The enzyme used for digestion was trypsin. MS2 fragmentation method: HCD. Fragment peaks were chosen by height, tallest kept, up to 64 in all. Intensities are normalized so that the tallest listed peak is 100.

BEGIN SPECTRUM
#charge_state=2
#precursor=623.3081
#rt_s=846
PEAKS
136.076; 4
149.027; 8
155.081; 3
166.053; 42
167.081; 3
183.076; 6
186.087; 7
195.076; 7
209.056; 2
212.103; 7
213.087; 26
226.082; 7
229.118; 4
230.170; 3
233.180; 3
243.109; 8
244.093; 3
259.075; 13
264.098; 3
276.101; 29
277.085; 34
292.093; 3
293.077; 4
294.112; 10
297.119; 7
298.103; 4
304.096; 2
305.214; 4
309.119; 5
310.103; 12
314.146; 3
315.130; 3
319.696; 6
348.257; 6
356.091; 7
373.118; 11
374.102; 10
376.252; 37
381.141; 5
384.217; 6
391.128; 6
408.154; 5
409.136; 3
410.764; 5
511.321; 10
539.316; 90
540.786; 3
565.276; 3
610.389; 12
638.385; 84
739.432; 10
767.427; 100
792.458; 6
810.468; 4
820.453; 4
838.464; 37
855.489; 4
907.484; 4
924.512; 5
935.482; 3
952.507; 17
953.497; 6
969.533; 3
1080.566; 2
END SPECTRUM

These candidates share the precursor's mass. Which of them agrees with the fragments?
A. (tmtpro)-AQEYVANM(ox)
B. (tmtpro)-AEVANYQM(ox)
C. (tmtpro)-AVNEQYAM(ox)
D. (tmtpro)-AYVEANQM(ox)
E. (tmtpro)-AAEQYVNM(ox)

Candidate D.

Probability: 99%
Matched peaks:
166.053,y1
294.112,y2
408.154,y3
376.252,b1
539.316,b2
638.385,b3
767.427,b4
838.464,b5
952.507,b6
1080.566,b7
276.101,y2-H2O
277.085,y2-NH3
391.128,y3-NH3
820.453,b5-H2O
935.482,b6-NH3
348.257,a1
511.321,a2
610.389,a3
739.432,a4
810.468,a5
924.512,a6
186.087,int. AN
229.118,int. VE
243.109,int. NQ
297.119,int. EAN-H2O
314.146,int. ANQ
315.130,int. EAN
136.076,imm Y
305.214,whole tag